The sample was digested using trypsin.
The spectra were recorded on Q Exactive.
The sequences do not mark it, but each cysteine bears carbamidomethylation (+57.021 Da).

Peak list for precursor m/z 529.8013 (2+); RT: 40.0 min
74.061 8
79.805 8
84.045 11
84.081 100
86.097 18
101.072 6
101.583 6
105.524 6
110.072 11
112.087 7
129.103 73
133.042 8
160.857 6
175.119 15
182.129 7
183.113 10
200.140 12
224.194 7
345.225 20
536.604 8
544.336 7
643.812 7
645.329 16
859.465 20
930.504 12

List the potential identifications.
* KATLNADGLR	0.99

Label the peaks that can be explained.
| m/z | ion |
|---|---|
| 74.061 | immonium T |
| 84.081 | immonium K-NH3 |
| 86.097 | immonium L/I |
| 112.087 | immonium R-NH3 |
| 175.119 | y1 |
| 182.129 | b2-H2O |
| 183.113 | b2-NH3 |
| 200.140 | b2 |
| 345.225 | y3 |
| 645.329 | y6 |
| 859.465 | y8 |
| 930.504 | y9 |

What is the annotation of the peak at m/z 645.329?
Ion: y6. m/z: 645.329. Corresponds to the last 6 residues (NADGLR), charge 1+.

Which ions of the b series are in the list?
b2.